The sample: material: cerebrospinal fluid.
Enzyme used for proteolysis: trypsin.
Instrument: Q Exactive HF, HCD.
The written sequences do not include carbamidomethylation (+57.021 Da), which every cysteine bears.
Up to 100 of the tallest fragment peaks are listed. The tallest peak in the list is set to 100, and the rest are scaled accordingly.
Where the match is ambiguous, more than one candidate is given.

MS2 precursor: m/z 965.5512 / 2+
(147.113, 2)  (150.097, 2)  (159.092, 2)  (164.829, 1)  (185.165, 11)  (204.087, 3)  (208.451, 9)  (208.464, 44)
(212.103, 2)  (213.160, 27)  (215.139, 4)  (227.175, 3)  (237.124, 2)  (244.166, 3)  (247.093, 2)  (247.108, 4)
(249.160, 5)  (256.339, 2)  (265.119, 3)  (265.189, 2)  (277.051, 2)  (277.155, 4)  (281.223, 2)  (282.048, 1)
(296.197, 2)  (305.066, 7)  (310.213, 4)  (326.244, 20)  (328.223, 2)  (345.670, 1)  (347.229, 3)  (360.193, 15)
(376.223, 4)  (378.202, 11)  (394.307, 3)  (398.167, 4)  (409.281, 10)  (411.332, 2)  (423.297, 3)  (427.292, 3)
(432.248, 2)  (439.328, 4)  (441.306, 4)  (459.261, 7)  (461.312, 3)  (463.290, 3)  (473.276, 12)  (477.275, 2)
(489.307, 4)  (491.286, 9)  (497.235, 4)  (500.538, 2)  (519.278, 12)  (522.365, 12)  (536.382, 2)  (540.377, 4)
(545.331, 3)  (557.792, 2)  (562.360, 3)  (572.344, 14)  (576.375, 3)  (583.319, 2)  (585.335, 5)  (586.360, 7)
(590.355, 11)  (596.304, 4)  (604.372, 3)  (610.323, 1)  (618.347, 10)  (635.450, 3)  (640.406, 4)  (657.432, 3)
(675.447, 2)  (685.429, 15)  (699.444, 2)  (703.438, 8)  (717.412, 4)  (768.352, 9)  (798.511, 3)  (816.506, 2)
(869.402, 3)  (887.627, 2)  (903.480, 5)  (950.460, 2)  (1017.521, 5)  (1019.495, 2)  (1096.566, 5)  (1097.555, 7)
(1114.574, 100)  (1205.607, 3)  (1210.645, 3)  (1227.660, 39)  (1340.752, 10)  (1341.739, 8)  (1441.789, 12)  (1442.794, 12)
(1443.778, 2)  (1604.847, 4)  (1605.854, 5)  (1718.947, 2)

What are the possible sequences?
LVLYTILPNGEVVGDTVK
Match probability: 99%
Competing matches: n/a

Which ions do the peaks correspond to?
1114.57 [y11], 1227.66 [y12], 213.16 [b2], 326.24 [b3], 685.43 [b6-H2O], 360.19 [internal-LYT-H2O], 572.34 [b5-H2O], 519.28 [y5], 1442.79 [y14 isotope], 1441.79 [y14], 185.17 [a2], 378.20 [internal-LYT], 590.36 [b5], 1340.75 [y13], 618.35 [y6], 491.29 [internal-LYTI], 703.44 [b6], 1097.56 [y11-NH3], 1605.85 [y15 isotope], 1096.57 [y11-H2O], 903.48 [y9], 1017.52 [y10], 249.16 [internal-LY-CO], 277.16 [internal-LY], 1604.85 [y15], 376.22 [internal-VLY], 247.11 [internal-YT-H2O], 398.17 [internal-PNGE], 310.21 [internal-TIL-H2O], 489.31 [b4], 717.41 [y7], 497.24 [internal-PNGEV], 596.30 [internal-PNGEVV], 215.14 [internal-TI], 265.12 [internal-YT], 347.23 [y3], 227.18 [internal-IL], 461.31 [a4], 562.36 [a5], 798.51 [b7-H2O], 675.45 [a6], 328.22 [internal-TIL], 147.11 [y1], 477.28 [internal-VLYT], 557.79 [y11 2+], 212.10 [internal-PN], 237.12 [internal-YT-CO]